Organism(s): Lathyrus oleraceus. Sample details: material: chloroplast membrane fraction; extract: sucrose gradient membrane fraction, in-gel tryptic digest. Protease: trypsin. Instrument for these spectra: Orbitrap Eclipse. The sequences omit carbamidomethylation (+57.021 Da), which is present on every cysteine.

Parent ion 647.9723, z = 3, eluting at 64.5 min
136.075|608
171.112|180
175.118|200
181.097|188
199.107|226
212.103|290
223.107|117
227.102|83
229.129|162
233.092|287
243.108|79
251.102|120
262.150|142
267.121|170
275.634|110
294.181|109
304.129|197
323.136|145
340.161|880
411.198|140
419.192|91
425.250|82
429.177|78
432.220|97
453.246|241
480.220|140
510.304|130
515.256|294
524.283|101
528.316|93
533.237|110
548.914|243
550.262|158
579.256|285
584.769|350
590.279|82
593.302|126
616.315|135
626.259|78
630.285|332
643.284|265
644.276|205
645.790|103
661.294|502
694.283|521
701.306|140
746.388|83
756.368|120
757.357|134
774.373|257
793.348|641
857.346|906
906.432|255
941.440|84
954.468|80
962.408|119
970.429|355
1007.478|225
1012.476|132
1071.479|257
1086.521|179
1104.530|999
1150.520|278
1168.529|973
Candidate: YSAPNQIPTIYDM(+15.99)QER
Chance of being right: 0.99
Also possible: none
Mods: oxidation on M13
Formula: C84H128N22O29S
Theoretical neutral mass: 1940.8938 Da
Precursor error: +0.6 ppm
Matched intensity: 80%
Bonds covered: 12 of 15
Protein match: PsbP C-terminal domain-containing protein (KIW84_066365, A0A9D4WJD8)
Species: Pisum sativum
Measured neutral mass: 1940.895 Da
Fragment ions:
136.075 Imm-Y
171.112 int. PT-CO
175.118 y1
181.097 int. PT-H2O
199.107 int. PT
212.103 int. PN
223.107 a2
233.092 b2-H2O
243.108 int. NQ
251.102 b2
304.129 b3-H2O
340.161 int. PNQ
411.198 int. APNQ
419.192 b4
429.177 y6++
432.220 y3
453.246 int. PNQI
515.256 y4-CH4SO
533.237 b5
579.256 y4
584.769 y9++
590.279 int. PTIYD
630.285 y5-CH4SO
643.284 b6-H2O
661.294 b6
694.283 y5
746.388 a7
756.368 b7-H2O
757.357 b7-NH3
774.373 b7
793.348 y6-CH4SO
857.346 y6
906.432 y7-CH4SO
954.468 b9-H2O
970.429 y7
1007.478 y8-CH4SO
1071.479 y8
1104.530 y9-CH4SO
1150.520 y9-H2O
1168.529 y9